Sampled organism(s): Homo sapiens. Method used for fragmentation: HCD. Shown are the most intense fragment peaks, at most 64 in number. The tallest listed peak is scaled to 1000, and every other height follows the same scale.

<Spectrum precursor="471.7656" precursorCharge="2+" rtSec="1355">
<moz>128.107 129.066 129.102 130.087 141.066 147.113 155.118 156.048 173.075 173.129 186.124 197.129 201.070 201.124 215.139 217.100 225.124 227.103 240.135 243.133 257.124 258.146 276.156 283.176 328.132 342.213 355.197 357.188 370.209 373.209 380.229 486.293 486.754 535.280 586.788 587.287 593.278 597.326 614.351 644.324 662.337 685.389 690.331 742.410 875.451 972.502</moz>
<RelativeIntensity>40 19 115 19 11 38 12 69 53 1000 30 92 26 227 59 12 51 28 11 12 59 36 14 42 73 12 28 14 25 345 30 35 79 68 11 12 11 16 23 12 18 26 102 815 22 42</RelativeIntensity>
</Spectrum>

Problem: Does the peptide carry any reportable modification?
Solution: The answer is no.

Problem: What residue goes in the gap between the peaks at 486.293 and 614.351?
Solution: It works out to 128.058, which fits glutamine (Q) (residue mass 128.059).

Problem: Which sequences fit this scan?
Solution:
1. TVGAQIPEK: 99%

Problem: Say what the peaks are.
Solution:
  173.13 a_2
  742.41 y_7
  373.21 y_3
  201.12 b_2
  129.10 y_1-H2O
  257.12 internal-GAQ
  147.11 y_1
  258.15 b_3
  486.29 y_4
  227.10 internal-PE
  355.20 y_3-H2O
  685.39 y_6
  370.21 internal-GAQI
  614.35 y_5
  129.07 internal-GA
  130.09 y_1-NH3
  597.33 y_5-NH3
  276.16 y_2
  240.14 b_3-H2O